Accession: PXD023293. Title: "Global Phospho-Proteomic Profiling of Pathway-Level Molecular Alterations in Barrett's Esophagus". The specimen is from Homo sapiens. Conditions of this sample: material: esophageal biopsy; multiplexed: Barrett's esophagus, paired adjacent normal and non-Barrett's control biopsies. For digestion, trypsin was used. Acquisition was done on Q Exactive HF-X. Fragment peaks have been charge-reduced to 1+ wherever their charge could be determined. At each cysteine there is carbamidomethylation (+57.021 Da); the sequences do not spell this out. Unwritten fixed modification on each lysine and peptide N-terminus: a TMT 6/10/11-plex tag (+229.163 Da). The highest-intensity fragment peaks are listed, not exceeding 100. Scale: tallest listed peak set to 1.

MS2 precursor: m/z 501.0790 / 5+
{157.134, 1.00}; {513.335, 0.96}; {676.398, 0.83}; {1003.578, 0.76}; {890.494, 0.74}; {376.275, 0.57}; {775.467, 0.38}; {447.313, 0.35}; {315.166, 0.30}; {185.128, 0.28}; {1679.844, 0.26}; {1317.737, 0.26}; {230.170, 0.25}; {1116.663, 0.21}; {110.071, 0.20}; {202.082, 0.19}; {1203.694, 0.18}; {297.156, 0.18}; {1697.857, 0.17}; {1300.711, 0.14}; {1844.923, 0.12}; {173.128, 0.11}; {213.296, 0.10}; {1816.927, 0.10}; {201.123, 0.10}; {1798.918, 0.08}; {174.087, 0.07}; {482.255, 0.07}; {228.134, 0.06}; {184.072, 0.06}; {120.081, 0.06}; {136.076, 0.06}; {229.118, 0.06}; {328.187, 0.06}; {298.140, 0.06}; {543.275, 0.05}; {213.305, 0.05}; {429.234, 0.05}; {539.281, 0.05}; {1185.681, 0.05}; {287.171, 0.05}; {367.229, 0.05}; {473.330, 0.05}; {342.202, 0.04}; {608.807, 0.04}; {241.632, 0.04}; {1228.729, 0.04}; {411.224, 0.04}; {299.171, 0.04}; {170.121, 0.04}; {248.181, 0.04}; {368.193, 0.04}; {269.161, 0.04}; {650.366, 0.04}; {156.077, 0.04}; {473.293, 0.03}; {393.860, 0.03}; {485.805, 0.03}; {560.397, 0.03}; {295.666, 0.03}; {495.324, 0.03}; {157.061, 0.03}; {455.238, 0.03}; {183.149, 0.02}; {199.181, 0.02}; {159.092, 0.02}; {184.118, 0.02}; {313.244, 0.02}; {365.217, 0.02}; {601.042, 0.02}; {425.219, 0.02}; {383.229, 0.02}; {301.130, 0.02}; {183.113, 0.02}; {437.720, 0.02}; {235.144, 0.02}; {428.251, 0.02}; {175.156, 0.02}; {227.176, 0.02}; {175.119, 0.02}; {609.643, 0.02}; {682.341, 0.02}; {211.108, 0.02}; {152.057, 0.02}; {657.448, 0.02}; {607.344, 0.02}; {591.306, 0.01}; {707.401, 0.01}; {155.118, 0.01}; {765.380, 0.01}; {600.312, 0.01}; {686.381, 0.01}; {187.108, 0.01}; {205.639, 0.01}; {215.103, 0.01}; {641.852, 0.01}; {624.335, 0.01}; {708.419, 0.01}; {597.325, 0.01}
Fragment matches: 376.275 -> y1 | 447.313 -> y2 | 1679.844 -> b10-H2O | 230.170 -> intact tag | 110.071 -> imm H | 1697.857 -> b10 | 1844.923 -> b11 | 1816.927 -> a11 | 482.255 -> b2 | 120.081 -> imm F | 539.281 -> b3 | 367.229 -> b1 | 241.632 -> b2^2+ | 560.397 -> y3 | 159.092 -> imm W | 184.118 -> b1^2+ | 657.448 -> y4 | 765.380 -> b5
Call: HN[+0.9840]GPEHWHKDFPIAK
Estimated probability: 0.99
Could also be: none
Molecular formula: C108[13C]12H176N27[15N]3O28
Share of listed intensity explained: 22%
Bond coverage: 9 of 14
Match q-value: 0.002
Precursor neutral mass: 2500.359 Da